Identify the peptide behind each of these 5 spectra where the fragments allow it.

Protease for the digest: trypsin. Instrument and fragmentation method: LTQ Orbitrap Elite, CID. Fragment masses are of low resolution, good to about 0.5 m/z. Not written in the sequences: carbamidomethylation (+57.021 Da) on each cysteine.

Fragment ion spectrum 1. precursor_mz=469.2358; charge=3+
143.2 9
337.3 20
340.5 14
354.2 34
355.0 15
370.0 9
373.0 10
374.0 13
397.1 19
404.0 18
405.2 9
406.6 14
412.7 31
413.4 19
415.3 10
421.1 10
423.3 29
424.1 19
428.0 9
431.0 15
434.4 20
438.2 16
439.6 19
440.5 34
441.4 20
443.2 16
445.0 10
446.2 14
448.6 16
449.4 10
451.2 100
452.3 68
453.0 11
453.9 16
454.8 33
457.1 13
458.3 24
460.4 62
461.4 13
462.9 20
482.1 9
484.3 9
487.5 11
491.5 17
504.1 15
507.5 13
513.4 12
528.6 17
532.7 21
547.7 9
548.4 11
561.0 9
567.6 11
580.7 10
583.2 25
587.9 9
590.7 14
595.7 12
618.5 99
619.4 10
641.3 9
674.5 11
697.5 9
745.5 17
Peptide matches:
  TALSMGLNGTMGPR [0.90]
Mods: none
Explained peaks: 423.3 = y8++ or b9++, 460.4 = y4, 461.4 = y4 isotope, 504.1 = b5, 618.5 = y6, 619.4 = y6 isotope, 674.5 = b7

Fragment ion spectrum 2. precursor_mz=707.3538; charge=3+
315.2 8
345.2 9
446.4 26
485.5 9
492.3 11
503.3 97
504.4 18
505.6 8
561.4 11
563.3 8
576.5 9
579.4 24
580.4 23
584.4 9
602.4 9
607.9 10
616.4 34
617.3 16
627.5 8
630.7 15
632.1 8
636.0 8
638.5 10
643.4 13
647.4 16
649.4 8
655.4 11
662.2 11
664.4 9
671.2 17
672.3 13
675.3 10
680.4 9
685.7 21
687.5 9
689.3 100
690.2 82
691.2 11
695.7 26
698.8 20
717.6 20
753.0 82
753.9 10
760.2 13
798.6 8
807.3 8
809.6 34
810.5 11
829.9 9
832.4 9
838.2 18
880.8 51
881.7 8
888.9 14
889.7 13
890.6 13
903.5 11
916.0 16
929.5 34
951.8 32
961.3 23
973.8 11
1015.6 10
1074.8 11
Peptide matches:
  SRVSADSQGGRAGSSSPSSALR [0.65]
Explained peaks: 446.4 = y4, 616.4 = b6, 617.3 = b6 isotope, 630.7 = y6, 717.6 = y7, 753.0 = y16++, 838.2 = b18++, 973.8 = b21++

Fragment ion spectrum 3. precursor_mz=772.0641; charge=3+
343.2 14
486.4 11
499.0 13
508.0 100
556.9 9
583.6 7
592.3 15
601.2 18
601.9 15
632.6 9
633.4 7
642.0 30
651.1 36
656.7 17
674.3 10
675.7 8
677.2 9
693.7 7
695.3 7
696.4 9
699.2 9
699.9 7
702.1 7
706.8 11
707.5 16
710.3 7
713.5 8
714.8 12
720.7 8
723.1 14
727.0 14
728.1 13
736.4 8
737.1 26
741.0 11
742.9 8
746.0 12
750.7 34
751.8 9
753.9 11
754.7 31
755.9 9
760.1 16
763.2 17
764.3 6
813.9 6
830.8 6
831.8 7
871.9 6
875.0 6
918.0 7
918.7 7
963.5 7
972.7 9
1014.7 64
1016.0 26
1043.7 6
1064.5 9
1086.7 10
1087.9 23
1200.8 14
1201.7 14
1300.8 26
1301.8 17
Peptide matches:
  VTTVASHTSDSDVPSGVTEVVVK [0.85]
Mods: none
Explained peaks: 508.0 = y10++, 642.0 = b13-H2O++, 651.1 = b13++, 696.4 = b7, 742.9 = b15++, 750.7 = y15-H2O++, 830.8 = y8, 1014.7 = y10, 1086.7 = b11, 1300.8 = b13, 1301.8 = b13 isotope

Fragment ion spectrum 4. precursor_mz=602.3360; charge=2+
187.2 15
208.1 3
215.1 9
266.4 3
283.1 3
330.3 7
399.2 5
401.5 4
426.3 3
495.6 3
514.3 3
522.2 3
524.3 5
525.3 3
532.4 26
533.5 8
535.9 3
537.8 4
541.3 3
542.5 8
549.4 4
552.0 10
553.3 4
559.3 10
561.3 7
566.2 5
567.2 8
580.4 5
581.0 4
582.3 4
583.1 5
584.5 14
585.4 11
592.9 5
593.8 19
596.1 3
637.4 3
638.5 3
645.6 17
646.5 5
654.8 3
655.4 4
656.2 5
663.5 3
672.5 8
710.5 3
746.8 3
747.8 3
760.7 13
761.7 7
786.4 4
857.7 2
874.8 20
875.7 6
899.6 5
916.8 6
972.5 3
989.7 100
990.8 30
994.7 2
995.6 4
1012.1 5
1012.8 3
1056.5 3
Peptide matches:
  M(ox)PRFASPLLR [0.90]
Mods: oxidation on M1
Explained peaks: 899.6 = b8-NH3, 1056.5 = y9

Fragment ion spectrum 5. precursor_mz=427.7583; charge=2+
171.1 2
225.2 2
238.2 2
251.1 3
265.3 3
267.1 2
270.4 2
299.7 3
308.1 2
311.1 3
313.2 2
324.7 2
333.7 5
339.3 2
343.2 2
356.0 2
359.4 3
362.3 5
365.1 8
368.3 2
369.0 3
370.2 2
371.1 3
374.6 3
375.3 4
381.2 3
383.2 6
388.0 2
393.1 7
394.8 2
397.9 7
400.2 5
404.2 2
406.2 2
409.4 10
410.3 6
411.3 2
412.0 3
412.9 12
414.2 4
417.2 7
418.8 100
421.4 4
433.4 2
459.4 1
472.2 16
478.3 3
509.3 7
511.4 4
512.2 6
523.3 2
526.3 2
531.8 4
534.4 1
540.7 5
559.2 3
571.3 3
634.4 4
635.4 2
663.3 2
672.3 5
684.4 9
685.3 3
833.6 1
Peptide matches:
  GLLVPEAR [0.50]
Explained peaks: 375.3 = y3, 383.2 = b4, 418.8 = prec-H2O++, 472.2 = y4, 571.3 = y5, 684.4 = y6, 685.3 = y6 isotope